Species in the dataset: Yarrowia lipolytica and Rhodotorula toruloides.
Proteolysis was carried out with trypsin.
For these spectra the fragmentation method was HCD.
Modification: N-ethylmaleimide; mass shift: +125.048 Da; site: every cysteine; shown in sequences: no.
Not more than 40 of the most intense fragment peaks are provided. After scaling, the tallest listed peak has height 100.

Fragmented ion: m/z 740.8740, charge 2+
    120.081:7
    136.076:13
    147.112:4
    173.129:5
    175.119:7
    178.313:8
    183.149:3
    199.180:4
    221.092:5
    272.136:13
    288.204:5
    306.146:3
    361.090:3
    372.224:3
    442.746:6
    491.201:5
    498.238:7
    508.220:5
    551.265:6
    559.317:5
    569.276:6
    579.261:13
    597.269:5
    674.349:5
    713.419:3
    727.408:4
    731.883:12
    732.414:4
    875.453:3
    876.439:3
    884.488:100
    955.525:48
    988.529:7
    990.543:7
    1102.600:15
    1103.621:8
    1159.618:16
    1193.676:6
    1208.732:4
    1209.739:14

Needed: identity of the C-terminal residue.
R, that is, arginine.

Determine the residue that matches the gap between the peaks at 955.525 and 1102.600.
The gap equals 147.075 and corresponds to phenylalanine (F), which has a residue mass of 147.068.

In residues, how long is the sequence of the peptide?
14 residues in total.

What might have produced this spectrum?
- YGTGFAPLDEALAR, probability 0.99

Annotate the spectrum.
  175.119 y1 +R
  559.317 y5
  674.349 y6 +D
  884.488 y8 +PL
  442.746 y8(2+)
  955.525 y9 +A
  1102.600 y10 +F
  1159.618 y11 +G
  221.092 b2 +YG
  597.269 b6
  508.220 b5-18
  579.261 b6-18
  569.276 a6
  731.883 p-18(2+)
  306.146 internal TGF
  120.081 F immonium
  136.076 Y immonium

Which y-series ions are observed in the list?
y1, y5, y6, y8, y9, y10 and y11.

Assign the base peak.
m/z 884.488 is identified as y8, representing the last 8 residues (PLDEALAR), charge 1+.